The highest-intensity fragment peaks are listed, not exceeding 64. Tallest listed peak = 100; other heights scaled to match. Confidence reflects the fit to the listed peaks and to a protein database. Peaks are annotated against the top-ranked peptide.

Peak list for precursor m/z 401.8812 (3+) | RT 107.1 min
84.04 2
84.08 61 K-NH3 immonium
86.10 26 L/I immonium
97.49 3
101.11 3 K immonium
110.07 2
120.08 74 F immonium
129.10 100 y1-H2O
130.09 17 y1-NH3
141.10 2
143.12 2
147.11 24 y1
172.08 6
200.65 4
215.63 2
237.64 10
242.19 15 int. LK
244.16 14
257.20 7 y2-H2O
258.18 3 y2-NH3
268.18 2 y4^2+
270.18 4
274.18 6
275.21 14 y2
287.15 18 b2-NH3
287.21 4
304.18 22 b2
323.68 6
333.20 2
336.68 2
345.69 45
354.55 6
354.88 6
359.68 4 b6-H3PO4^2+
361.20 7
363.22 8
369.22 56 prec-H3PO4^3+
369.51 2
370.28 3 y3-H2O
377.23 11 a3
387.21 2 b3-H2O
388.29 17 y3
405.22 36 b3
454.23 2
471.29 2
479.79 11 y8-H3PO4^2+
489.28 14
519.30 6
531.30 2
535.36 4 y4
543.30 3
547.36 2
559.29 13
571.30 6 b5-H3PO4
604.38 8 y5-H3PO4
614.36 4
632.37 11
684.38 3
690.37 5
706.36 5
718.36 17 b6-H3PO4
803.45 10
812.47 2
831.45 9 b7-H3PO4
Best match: FRTPS(ph)FLKK (90%) or FRT(ph)PSFLKK (5%)
Modifications: phosphorylation on S5
Explained intensity: 71%
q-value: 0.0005
Residues the ladder does not order: F1-R2, P4-S5

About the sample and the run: Species in the dataset: Macaca mulatta and Rattus norvegicus. Cleavage enzyme: trypsin. Instrument used: Q Exactive.